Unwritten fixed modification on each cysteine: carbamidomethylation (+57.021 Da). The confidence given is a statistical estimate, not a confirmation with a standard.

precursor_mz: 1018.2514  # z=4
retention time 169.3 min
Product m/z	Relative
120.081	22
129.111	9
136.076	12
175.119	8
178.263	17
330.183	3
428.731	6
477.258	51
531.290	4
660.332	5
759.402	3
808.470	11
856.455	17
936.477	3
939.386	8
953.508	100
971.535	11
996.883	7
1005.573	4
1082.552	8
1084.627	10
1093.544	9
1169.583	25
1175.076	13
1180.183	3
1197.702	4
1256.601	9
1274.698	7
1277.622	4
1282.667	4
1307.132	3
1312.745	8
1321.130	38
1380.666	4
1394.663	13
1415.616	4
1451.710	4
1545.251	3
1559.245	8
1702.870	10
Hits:
* LRVPLNDYIIDTSSDPDRDYYEFLSEPPVEQVER, 0.99
Modified residues: none
Elemental formula: C181H273N45O62
Theoretical neutral mass: 4068.9593 Da
Mass error: +4.2 ppm
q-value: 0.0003
Protein match: Outer membrane protein, OmpA family (RHE_CH02417, Q2K7J1)
Residues: 563-596
Taxon: Rhizobium etli
Measured neutral mass: 4068.976 Da
Assignments: Imm-F (120.081), Imm-Y (136.076), y1 (175.119), y7 2+ (428.731), y8 2+ (477.258), y4 (531.290), y5 (660.332), y6 (759.402), b7 (808.470), y7 (856.455), y8-NH3 (936.477), y8 (953.508), b8 (971.535), y9 (1082.552), b9 (1084.627), b19 2+ (1093.544), y10 (1169.583), b20 2+ (1175.076), b10 (1197.702), b21 2+ (1256.601), y11 (1282.667), b22 2+ (1321.130), b23 2+ (1394.663), b26 2+ (1559.245), b15 (1702.870)

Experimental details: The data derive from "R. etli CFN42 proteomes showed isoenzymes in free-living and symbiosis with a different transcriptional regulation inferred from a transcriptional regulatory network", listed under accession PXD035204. Species of origin: Rhizobium etli CFN 42. Recorded for this sample: strain: CFN42; material: free-living cells; setting: free-living culture; time: 6 h growth; medium: minimal medium with ammonium chloride and succinate. The digesting enzyme was trypsin. For these measurements the instrument was LTQ and fragmentation was done by HCD.